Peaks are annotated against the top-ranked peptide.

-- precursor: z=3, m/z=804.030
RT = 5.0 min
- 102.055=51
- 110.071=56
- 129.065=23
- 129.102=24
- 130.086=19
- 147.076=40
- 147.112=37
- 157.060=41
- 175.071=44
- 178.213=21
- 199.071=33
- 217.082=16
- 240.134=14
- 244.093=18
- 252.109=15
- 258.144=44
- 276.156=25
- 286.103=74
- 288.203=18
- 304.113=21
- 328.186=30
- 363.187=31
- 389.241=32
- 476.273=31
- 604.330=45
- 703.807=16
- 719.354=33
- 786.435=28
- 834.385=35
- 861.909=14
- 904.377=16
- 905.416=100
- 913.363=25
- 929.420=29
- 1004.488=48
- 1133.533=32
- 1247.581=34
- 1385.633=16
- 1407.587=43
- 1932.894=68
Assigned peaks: 147.112 (y1 +K); 276.156 (y2 +E); 389.241 (y3 +L); 604.330 (y5 +SQ); 719.354 (y6 +D); 834.385 (y7 +D); 905.416 (y8 +A); 1004.488 (y9 +V); 1133.533 (y10 +E); 1247.581 (y11 +N); 1932.894 (y17); 175.071 (b2 +SS); 304.113 (b3 +E); 913.363 (b9); 703.807 (b13²⁺); 129.102 (y1-H2O); 130.086 (y1-NH3); 258.144 (y2-H2O); 157.060 (b2-H2O); 286.103 (b3-H2O); 147.076 (a2); 199.071 (int(SE-H2O)); 217.082 (int(SE)); 244.093 (int(NE)); 252.109 (int(NH)); 102.055 (Imm-E); 110.071 (Imm-H)
Peptide: SSESSPNHSLHNEVADDSQLEK - confident, 99%
Formula: C97H152N30O42; Calculated monoisotopic mass: 2409.0680 Da; Matched intensity: 77%; Bonds covered: 14 of 21; Neutral mass: 2409.068 Da; Order taken from the database: P6-S9, L10-H11, S18-Q19

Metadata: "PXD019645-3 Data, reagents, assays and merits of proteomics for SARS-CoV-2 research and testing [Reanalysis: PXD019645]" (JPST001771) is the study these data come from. Experimental condition: material: cells. For digestion, trypsin was used. Source instrument: Orbitrap Fusion Lumos.